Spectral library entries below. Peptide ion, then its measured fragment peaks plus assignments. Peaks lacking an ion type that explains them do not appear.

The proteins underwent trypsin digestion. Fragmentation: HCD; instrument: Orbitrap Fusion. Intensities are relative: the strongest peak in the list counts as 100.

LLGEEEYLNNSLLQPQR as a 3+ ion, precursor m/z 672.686
171.114	8	internal LG
173.129	14	internal SL-CO
175.120	46	y1
183.114	7	internal SL-H2O
187.072	9	internal GE
199.181	59	a2
200.140	9	internal LN-CO
200.620	10	y3^2
201.124	16	internal SL
226.120	8	internal QP
227.176	24	b2
228.135	9	internal LN
242.151	11	internal LQ
259.094	8	internal EE
315.168	9	internal NSL
383.205	12	y3-NH3
400.232	78	y3
510.281	7	y4-H2O
528.292	46	y4
641.376	100	y5
754.461	43	y6
834.390	21	b7
841.494	24	y7
947.480	8	b8
955.537	15	y8
1069.586	14	y9
1244.588	8	b11-H2O
1245.579	9	b11-NH3
How sure: secure

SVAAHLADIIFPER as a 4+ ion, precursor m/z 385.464
110.071	8	immonium H
120.081	100	immonium F
159.112	20	a2
175.119	39	y1
187.107	63	b2
201.111	9	y3^2
304.161	6	y2
383.195	7	b8^2
401.214	64	y3
437.215	6	internal HLAD
548.282	27	y4
765.388	54	b8
878.469	19	b9
How sure: secure